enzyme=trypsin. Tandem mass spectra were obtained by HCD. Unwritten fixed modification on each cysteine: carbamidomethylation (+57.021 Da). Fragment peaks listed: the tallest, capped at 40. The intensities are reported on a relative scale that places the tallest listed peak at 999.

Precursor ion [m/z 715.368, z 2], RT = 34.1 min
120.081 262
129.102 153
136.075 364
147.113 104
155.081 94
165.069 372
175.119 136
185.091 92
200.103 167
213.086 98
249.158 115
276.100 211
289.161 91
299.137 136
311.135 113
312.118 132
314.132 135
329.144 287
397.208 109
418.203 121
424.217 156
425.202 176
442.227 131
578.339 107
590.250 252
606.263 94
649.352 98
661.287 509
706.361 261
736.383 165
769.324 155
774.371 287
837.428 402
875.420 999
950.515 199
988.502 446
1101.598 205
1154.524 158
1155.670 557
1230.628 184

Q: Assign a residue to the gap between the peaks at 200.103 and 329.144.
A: The gap is 129.041, which matches glutamate (E), residue mass 129.043.

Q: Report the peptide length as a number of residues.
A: Its length is 13 residues.

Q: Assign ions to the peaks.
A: 175.119 is y1, 289.161 is y2, 418.203 is y3, 590.250 is y5, 661.287 is y6, 774.371 is y7, 875.420 is y8, 988.502 is y9, 1230.628 is y11, 200.103 is b2, 329.144 is b3, 442.227 is b4, 311.135 is b3-H2O, 312.118 is b3-NH3, 424.217 is b4-H2O, 425.202 is b4-NH3, 706.361 is p-H2O^2

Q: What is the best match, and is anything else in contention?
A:
#1 QAELITIAGDENR | very high, 99%

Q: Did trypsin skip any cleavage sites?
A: None present.

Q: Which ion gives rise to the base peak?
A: You are looking at y8 at m/z 875.420, which corresponds to the last 8 residues (TIAGDENR), charge 1+.

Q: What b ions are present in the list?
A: b2, b3 and b4.